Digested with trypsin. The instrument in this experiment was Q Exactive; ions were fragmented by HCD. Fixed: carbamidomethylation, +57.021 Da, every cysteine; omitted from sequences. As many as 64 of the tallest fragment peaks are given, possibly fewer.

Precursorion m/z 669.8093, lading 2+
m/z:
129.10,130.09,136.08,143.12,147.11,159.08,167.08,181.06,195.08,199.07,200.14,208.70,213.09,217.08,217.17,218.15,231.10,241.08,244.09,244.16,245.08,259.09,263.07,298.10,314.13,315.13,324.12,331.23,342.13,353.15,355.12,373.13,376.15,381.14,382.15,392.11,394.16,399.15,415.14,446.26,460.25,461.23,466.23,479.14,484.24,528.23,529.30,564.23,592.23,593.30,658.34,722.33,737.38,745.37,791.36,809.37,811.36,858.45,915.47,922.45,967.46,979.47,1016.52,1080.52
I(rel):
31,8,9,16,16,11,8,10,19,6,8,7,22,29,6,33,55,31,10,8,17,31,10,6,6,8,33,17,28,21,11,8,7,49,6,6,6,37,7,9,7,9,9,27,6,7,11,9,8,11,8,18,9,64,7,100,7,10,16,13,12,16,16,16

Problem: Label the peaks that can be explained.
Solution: 129.10 = y1-H2O; 130.09 = y1-NH3; 147.11 = y1; 159.08 = internal-TG; 199.07 = internal-SE-H2O; 200.14 = y2-H2O; 217.08 = internal-SE; 218.15 = y2; 231.10 = a2; 241.08 = b2-H2O; 259.09 = b2; 263.07 = internal-M(ox)D; 331.23 = y3; 342.13 = b3-H2O; 376.15 = internal-M(ox)DI; 399.15 = b4-H2O; 446.26 = y4; 479.14 = internal-SEM(ox)D; 529.30 = y5-CH4SO; 593.30 = y5; 658.34 = y6-CH4SO; 722.33 = y6; 745.37 = y7-CH4SO; 791.36 = y7-H2O; 809.37 = y7; 858.45 = y8-CH4SO; 915.47 = y9-CH4SO; 922.45 = y8; 979.47 = y9; 1016.52 = y10-CH4SO; 1080.52 = y10

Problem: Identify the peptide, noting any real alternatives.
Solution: EETGISEM(ox)DIAK
Estimated probability: 0.99
Other contenders: none in contention

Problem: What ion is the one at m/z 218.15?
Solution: The peak at m/z 218.15 is y2: the last 2 residues (AK), charge 1+.